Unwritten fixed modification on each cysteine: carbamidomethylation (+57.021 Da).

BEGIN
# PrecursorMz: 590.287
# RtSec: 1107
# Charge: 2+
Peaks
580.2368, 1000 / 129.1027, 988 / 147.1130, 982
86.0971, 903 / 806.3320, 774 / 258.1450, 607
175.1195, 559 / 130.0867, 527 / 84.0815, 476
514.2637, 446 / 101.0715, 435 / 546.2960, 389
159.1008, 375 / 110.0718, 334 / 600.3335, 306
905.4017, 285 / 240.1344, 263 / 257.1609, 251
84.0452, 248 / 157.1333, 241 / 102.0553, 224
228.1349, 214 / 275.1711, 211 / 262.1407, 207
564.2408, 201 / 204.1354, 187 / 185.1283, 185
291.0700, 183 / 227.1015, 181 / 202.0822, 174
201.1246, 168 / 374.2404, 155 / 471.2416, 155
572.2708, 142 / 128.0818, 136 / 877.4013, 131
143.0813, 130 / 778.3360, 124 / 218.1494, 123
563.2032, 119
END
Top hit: unknown
Measured neutral mass: 1178.559 Da

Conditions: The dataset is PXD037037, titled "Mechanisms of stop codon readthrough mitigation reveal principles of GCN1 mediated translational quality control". Species in the dataset: Caenorhabditis elegans and Homo sapiens. Digest: trypsin. Mass spectrometer: Q Exactive HF. Fragmentation method: HCD.